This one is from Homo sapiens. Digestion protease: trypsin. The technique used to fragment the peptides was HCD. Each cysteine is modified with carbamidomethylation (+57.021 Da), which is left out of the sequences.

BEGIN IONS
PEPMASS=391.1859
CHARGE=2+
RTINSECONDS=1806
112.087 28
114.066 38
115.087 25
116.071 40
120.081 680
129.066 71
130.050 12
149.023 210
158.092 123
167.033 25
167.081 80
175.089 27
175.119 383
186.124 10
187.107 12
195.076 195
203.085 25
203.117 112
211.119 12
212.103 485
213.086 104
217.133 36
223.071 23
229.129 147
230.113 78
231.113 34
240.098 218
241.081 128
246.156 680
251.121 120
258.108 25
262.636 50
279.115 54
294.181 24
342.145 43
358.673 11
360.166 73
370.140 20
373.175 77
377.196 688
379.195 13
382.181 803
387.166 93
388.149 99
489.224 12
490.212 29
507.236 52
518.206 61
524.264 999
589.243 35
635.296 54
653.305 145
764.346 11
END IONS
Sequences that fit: {"QEFMAR": "near certain, 99%"}
Modifications: none
Mass error: -2.1 ppm
Bonds covered: 5 of 5
From protein: Kelch-like protein 2 (KLHL2, O95198)
Residues: 235-240
Taxon: Homo sapiens
Neutral mass: 780.357 Da
Ion assignments:
y4	524.264
p-H2O(2+)	382.181
y3	377.196
imm(F)	120.081
y2	246.156
y1	175.119
b2-H2O	240.098
y2-NH3	229.129
y5	653.305
b2-NH3	241.081
y1-NH3	158.092
int. FM-CO	251.121
b3-NH3	388.149
b3-H2O	387.166
a2	230.113
y3-NH3	360.166
b4-H2O	518.206
y5-H2O	635.296
int. FM	279.115
y4-NH3	507.236
y4(2+)	262.636
b5-H2O	589.243
imm(R-NH3)	112.087
int. MA-CO	175.089
b2	258.108
int. MA	203.085